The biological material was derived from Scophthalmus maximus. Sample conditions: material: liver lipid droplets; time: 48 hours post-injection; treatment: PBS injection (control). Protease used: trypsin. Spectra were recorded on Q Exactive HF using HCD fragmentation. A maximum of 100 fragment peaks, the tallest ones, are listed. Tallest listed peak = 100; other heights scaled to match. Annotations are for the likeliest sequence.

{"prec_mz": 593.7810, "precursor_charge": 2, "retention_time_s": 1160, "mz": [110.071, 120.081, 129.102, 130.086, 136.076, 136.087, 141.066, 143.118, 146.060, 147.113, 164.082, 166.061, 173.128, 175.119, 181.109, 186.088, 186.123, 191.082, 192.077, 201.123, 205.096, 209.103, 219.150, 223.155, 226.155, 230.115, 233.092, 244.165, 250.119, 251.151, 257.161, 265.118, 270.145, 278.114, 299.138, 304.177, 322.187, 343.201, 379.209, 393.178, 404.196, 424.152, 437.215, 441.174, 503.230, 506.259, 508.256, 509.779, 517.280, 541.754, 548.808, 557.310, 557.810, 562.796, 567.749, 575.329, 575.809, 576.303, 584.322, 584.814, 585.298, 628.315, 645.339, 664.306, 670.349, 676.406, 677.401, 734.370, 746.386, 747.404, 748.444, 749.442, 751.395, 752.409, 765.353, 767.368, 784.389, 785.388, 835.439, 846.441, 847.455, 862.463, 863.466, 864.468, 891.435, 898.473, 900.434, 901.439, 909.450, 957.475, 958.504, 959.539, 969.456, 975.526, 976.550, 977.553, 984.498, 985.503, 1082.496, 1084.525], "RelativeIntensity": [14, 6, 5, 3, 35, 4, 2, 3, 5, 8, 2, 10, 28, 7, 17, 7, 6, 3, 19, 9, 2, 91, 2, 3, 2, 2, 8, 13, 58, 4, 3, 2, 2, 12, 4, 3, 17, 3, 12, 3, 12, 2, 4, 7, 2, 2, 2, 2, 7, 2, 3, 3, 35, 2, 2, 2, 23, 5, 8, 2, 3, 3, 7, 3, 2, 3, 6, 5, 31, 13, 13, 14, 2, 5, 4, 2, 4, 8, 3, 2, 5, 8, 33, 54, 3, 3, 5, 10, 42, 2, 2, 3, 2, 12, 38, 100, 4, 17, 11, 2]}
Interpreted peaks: y1 (147.113), y2 (244.165), y3 (404.196), y4 (517.280), y5 (645.339), y6 (746.386), y7 (909.450), b2 (278.114), b3 (441.174), y1-H2O (129.102), y1-NH3 (130.086), y2-H2O (226.155), y5-NH3 (628.315), y7-H2O (891.435), b3-NH3 (424.152), b6-H2O (765.353), a2 (250.119), int YTQ (393.178), int TQLC(+57.02) (503.230), int YTQL (506.259), imm Y (136.076)
Proposed peptide: NYYTQLC(+57.02)PK
Estimated confidence: 0.99
Modifications: carbamidomethylation on C7; Error: -1.2 ppm; Intensity explained: 25%; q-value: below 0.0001; Order not fixed by the main ion series: N1-Y2